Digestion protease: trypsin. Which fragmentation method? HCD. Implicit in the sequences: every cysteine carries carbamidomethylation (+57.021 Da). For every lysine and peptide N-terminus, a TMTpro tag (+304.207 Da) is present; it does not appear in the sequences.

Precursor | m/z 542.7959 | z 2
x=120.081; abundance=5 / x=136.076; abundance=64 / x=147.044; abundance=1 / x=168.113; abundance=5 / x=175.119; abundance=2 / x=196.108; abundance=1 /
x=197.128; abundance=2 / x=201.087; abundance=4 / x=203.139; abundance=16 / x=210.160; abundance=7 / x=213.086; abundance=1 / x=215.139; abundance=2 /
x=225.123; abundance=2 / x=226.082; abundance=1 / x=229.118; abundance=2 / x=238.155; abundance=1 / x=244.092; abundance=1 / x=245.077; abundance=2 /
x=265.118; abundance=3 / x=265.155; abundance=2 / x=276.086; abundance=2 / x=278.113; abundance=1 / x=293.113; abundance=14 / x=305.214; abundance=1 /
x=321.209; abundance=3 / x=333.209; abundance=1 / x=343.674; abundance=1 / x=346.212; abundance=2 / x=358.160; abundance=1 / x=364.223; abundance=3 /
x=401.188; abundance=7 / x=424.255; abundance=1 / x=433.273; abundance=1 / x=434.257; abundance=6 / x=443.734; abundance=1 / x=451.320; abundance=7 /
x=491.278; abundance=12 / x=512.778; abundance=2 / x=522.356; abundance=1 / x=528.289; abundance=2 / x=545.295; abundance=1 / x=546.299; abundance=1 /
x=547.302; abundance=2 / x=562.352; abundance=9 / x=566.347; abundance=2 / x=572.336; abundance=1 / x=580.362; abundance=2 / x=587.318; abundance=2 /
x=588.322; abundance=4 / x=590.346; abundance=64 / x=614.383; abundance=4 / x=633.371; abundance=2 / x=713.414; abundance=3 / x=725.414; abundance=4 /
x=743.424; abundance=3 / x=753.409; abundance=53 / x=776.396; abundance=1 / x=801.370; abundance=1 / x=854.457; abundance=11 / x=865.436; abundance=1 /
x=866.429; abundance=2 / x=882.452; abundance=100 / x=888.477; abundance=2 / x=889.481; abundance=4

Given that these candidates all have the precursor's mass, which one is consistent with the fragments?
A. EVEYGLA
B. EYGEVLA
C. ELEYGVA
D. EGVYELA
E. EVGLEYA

D, that is, EGVYELA. Series b and y, matched ions: 3 for A, 3 for B, 1 for C, 6 for D and 2 for E.

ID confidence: 0.85
Annotated peaks: 882.452 = b5 | 590.346 = b3 | 136.076 = Y immonium | 753.409 = b4 | 203.139 = y2 | 293.113 = int(YE) | 491.278 = b2 | 854.457 = a5 | 562.352 = a3 | 434.257 = b1 | 725.414 = a4 | 265.118 = int(YE-28) | 305.214 = tag ion | 572.336 = b3-18